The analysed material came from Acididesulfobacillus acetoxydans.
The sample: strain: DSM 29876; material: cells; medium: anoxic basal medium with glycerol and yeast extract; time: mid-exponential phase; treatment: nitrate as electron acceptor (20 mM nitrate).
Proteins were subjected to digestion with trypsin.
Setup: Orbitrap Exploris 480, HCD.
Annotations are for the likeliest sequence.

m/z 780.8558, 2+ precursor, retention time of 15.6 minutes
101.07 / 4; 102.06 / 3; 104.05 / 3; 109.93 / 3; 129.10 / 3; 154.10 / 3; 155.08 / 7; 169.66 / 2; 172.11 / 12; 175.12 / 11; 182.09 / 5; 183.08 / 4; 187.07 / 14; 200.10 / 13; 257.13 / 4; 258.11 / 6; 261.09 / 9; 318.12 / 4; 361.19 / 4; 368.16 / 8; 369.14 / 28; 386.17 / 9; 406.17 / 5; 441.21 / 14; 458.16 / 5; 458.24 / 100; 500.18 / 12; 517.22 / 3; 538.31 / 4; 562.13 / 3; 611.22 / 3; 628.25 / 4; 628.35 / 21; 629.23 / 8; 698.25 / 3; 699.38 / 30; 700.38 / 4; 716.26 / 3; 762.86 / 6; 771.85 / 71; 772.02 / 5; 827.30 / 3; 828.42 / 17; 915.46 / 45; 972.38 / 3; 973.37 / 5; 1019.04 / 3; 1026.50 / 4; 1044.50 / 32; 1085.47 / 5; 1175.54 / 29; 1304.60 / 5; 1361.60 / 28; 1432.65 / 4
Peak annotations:
m/z 101.07: a1
m/z 102.06: E immonium
m/z 104.05: M immonium
m/z 155.08: int(PG)
m/z 172.11: a2
m/z 175.12: y1
m/z 182.09: b2-H2O
m/z 183.08: b2-NH3
m/z 187.07: int(GE)
m/z 200.10: b2
m/z 258.11: int(AGE)
m/z 261.09: int(EM)
m/z 318.12: int(GEM)
m/z 361.19: y3
m/z 368.16: b4-H2O
m/z 369.14: b4-NH3
m/z 386.17: b4
m/z 441.21: y4-NH3
m/z 458.24: y4
m/z 500.18: b5-NH3
m/z 517.22: b5
m/z 628.25: b6-H2O
m/z 628.35: y6
m/z 629.23: b6-NH3
m/z 699.38: y7
m/z 716.26: b7-NH3
m/z 771.85: prec-H2O++
m/z 828.42: y8
m/z 915.46: y9
m/z 972.38: b10-H2O
m/z 973.37: b10-NH3
m/z 1026.50: y10-H2O
m/z 1044.50: y10
m/z 1085.47: b11-H2O
m/z 1175.54: y11
m/z 1304.60: y12
m/z 1361.60: y13
m/z 1432.65: y14
Match: QAGEMESEAGIPGER (prob. 99%)
Precursor error: +5.4 ppm
Matched intensity: 91%
Cleavages seen: 12 of 14
Source protein: Arginine--tRNA ligase (argS, A0A8S0W6D8)
Position in protein: 453-467
Observed mass: 1559.697 Da
Residues the ladder does not order: G10-I11, G13-E14